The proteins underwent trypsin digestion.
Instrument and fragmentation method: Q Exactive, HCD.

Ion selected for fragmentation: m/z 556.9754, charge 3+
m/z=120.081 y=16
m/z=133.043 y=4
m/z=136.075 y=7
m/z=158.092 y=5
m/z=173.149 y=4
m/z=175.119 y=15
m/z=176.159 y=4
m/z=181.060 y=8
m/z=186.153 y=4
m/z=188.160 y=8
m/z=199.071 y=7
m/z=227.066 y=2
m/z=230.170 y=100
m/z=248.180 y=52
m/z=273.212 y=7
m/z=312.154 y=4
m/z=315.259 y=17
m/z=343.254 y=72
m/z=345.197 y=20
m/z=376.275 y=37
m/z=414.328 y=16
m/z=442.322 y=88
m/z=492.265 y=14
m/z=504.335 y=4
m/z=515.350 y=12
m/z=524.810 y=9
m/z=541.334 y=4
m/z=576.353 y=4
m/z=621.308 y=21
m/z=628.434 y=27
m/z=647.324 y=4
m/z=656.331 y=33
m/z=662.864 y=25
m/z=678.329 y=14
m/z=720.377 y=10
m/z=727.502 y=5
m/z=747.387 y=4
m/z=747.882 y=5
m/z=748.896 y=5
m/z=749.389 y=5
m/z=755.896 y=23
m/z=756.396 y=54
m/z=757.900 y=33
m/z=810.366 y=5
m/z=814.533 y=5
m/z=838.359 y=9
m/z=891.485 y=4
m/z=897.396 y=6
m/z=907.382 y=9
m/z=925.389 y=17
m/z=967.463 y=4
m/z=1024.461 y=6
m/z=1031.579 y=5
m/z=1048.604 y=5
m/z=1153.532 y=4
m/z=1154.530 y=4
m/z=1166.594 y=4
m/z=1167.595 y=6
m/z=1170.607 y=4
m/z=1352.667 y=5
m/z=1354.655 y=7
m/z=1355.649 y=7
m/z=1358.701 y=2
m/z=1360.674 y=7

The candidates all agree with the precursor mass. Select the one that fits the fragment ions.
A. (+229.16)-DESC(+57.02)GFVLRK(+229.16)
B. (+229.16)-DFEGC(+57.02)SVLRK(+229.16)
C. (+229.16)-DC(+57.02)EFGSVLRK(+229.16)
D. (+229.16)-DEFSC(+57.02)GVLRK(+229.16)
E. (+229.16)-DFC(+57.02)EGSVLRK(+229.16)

B - (+229.16)-DFEGC(+57.02)SVLRK(+229.16). How many b and y ions does each candidate match? 6 for A, 12 for B, 7 for C, 9 for D and 8 for E.

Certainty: 99%
Identified fragments: 120.08 [imm F], 133.04 [imm C(cam)], 230.17 [tag ion], 345.20 [b(1)], 376.28 [y(1)], 492.27 [b(2)], 515.35 [y(2)-NH3], 524.81 [y(7)²⁺], 621.31 [b(3)], 628.43 [y(3)-NH3], 647.32 [b(9)²⁺], 662.86 [y(9)²⁺], 678.33 [b(4)], 727.50 [y(4)-NH3], 810.37 [a(5)], 814.53 [y(5)-NH3], 838.36 [b(5)], 897.40 [a(6)], 907.38 [b(6)-H2O], 925.39 [b(6)], 1024.46 [b(7)], 1031.58 [y(7)-NH3], 1048.60 [y(7)]